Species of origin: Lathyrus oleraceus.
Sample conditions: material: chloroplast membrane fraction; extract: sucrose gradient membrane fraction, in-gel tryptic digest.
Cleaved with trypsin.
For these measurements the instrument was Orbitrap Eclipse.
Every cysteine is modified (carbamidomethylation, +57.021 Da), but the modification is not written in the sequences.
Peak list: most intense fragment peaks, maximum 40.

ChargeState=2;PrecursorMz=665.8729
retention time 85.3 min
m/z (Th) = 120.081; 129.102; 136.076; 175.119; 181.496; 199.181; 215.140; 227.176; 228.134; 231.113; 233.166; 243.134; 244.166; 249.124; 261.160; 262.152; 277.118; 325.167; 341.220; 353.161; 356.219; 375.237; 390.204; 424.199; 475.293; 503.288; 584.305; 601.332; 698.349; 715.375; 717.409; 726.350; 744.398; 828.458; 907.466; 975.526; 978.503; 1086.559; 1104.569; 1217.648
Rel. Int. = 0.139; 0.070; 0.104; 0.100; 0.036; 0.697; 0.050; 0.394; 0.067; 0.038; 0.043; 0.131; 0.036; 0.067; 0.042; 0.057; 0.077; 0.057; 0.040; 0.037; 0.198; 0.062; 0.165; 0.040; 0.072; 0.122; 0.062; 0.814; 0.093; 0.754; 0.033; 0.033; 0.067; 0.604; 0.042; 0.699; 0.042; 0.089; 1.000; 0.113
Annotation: y1 (175.119), y2 (262.152), y3 (375.237), y5 (601.332), y6 (715.375), y7 (828.458), y8 (975.526), y9 (1104.569), y10 (1217.648), b2 (227.176), b3 (356.219), b4 (503.288), y5-NH3 (584.305), y6-NH3 (698.349), y9-H2O (1086.559), a2 (199.181), a4 (475.293), int. LE-CO (215.140), int. LN (228.134), int. FL-CO (233.166), int. LE (243.134), int. EF-CO (249.124), int. FL (261.160), int. EF (277.118), int. LEF (390.204), imm(F) (120.081)
Match: ILEFLNPEISR
Certainty: 0.99
Other contenders: none
Modified residues: none | Formula: C61H99N15O18 | Monoisotopic mass: 1329.7293 Da | Share of listed intensity explained: 91% | Cleavages seen: 9 of 10 | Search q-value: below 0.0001 | Observed mass: 1329.731 Da | Order taken from the database: P7-E8